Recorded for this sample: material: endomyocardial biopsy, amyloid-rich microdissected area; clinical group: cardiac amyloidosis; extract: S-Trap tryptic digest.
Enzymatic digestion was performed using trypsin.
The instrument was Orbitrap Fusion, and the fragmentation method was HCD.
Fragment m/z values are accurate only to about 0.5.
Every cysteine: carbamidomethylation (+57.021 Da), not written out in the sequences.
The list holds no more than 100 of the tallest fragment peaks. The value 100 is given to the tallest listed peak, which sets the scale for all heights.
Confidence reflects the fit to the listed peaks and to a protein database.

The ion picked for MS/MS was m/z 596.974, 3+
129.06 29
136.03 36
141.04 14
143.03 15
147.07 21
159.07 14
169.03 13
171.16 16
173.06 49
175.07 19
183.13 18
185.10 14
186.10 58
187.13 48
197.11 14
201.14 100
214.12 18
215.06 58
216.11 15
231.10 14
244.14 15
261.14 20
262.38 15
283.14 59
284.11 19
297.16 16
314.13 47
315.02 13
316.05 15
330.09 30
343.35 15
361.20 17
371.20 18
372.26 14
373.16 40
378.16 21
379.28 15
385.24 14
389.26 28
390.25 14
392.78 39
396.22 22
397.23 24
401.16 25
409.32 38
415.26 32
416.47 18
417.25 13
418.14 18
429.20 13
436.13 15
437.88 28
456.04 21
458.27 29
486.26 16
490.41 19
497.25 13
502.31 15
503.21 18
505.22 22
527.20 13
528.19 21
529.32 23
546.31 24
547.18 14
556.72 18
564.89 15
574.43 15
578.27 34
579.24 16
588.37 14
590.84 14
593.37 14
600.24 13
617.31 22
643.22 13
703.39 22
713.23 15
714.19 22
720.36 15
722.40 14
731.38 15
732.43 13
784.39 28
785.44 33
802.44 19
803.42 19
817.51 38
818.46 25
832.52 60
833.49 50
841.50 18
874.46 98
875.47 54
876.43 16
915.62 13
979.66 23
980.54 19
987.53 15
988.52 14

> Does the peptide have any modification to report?
Yes, this peptide has dioxidation on W12.

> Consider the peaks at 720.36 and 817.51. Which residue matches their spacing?
They sit 97.15 apart, and that matches proline (P) (residue mass 97.05).

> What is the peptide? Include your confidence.
QFAAQANAIGPW(+31.99)IQNK, 0.90

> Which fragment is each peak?
y1 = 147.07, y2 = 261.14, y3 = 389.26, b8-H2O++ = 392.78, y6++ = 409.32, b4 = 418.14, b9++ = 458.27, y4 = 502.31, b5 = 546.31, b6 = 617.31, y5-NH3 or a7 = 703.39, y5 = 720.36, b7 = 731.38, b8 = 802.44, y6 = 817.51, y6 M+1 = 818.46, y7 = 874.46, y7 M+1 = 875.47, b9 = 915.62, y8 = 987.53

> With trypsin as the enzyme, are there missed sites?
No, none.

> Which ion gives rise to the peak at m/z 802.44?
The signal at m/z 802.44 is annotated b8: the first 8 residues (QFAAQANA), charge 1+.